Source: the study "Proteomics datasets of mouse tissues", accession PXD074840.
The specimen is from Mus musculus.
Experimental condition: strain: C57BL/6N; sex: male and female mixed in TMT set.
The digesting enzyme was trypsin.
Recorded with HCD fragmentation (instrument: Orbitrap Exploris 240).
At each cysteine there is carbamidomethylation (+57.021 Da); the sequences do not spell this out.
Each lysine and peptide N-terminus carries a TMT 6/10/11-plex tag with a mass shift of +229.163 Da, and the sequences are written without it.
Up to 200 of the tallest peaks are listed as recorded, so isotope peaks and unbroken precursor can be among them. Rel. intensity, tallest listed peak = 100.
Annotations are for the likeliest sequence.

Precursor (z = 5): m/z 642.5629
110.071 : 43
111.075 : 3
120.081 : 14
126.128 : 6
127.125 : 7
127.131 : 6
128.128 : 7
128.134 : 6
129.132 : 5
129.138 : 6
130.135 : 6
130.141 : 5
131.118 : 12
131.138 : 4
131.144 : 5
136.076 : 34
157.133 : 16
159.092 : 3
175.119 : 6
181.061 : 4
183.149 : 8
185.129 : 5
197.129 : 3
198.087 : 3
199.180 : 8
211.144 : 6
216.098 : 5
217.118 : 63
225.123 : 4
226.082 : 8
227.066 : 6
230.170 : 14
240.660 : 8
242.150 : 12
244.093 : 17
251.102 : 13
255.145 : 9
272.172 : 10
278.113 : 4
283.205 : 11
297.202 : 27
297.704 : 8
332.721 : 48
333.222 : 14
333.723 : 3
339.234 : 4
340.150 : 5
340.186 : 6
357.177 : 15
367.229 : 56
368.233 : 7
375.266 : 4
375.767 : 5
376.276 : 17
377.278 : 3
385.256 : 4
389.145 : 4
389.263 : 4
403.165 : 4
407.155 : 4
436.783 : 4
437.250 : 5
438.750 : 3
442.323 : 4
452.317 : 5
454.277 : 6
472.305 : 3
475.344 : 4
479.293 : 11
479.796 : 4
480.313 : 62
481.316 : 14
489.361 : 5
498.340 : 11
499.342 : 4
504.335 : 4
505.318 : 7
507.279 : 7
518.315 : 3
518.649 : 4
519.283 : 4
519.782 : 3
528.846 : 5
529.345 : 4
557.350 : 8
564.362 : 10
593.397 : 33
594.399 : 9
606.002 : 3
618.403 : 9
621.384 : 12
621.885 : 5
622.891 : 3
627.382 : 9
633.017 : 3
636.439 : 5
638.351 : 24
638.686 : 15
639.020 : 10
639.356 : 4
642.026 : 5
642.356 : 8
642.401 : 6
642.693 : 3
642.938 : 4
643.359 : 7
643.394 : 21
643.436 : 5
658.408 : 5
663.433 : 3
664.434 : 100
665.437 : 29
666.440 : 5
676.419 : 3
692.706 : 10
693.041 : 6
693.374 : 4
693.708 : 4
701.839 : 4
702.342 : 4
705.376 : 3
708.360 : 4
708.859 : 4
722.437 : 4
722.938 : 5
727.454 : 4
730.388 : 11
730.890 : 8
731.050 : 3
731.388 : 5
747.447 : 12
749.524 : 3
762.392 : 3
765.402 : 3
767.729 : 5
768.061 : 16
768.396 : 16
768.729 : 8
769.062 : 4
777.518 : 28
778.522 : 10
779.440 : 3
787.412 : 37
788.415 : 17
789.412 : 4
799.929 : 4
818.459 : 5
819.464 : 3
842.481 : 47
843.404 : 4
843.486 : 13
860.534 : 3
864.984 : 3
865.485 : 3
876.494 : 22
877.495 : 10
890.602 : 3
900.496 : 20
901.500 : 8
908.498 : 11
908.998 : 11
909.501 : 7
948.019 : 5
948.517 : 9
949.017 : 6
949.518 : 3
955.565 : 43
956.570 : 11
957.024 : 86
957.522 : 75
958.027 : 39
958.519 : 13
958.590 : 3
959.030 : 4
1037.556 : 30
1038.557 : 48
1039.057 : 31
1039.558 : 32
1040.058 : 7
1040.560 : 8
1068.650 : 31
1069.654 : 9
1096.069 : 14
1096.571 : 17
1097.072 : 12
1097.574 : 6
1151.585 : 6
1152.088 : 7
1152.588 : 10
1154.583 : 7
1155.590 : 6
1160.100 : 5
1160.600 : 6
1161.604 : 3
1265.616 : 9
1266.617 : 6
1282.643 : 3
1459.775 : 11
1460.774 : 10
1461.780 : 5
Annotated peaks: 175.12: y1, 272.17: y2, 385.26: y3, 498.34: y4, 627.38: y5, 787.41: y6, 900.50: y7, 1037.56: y8, 519.28: y8++, 1459.78: y12, 730.39: y12++, 864.98: y14++, 908.50: y15++, 606.00: y15+++, 957.02: y16++, 638.35: y16+++, 1038.56: y17++, 692.71: y17+++, 1096.07: y18++, 731.05: y18+++, 1160.10: y19++, 367.23: b1, 480.31: b2, 240.66: b2++, 593.40: b3, 297.20: b3++, 664.43: b4, 332.72: b4++, 777.52: b5, 389.26: b5++, 890.60: b6, 255.15: y2-NH3, 799.93: y13-NH3++, 948.02: y16-H2O++, 948.52: y16-NH3++, 1151.59: y19-NH3++, 339.23: a1, 452.32: a2, 636.44: a4, 749.52: a5, 157.13: LA-CO internal, 183.15: PI-CO internal, 185.13: LA internal, 211.14: PI internal, 216.10: QD-CO internal, 242.15: LQ internal, 244.09: QD internal, 357.18: LQD internal, 403.17: LCE internal, 407.16: QDY internal, 454.28: PSLR internal, 110.07: Imm-H, 136.08: Imm-Y, 230.17: whole tag, 126.13: reporter, 127.13: reporter, 127.13: reporter, 128.13: reporter, 128.13: reporter, 129.13: reporter, 129.14: reporter, 130.14: reporter, 130.14: reporter, 131.14: reporter, 131.14: reporter, 111.08: Imm-H M+1, 297.70: b3++ M+1, 333.22: b4++ M+1, 333.72: b4++ M+2, 368.23: b1 M+1, 481.32: b2 M+1, 499.34: y4 M+1, 519.78: y8++ M+1, 594.40: b3 M+1, 638.69: y16+++ M+1, 639.02: y16+++ M+2, 639.36: y16+++ M+3, 665.44: b4 M+1, 666.44: b4 M+2, 693.04: y17+++ M+1, 693.37: y17+++ M+2, 693.71: y17+++ M+3, 730.89: y12++ M+1, 731.39: y18+++ M+1, 778.52: b5 M+1, 788.42: y6 M+1, 789.41: y6 M+2, 865.49: y14++ M+1, 901.50: y7 M+1, 909.00: y15++ M+1, 909.50: y15++ M+2, 949.02: y16-NH3++ M+1, 949.52: y16-NH3++ M+2, 957.52: y16++ M+1, 958.03: y16++ M+2, 1039.06: y17++ M+1, 1039.56: y17++ M+2, 1040.06: y17++ M+3, 1096.57: y18++ M+1, 1097.07: y18++ M+2, 1097.57: y18++ M+3, 1152.09: y19-NH3++ M+1, 1152.59: y19-NH3++ M+2, 1160.60: y19++ M+1, 1460.77: y12 M+1, 1461.78: y12 M+2
Rank 1: HILAILQDYPSLRPPIDHLCELLPR
Posterior probability: 0.99
Elemental formula: C144[13C]4H239N38[15N]O38S | Monoisotopic mass: 3207.7793 Da | Error: -0.4 ppm | Share of listed intensity explained: 66% | Bond coverage: 20 of 24 | Protein: NADPH--cytochrome P450 reductase (Por, P37040) | Taxon: Mus musculus | Observed mass: 3207.778 Da | Residues the ladder does not order: L12-R13, P14-D17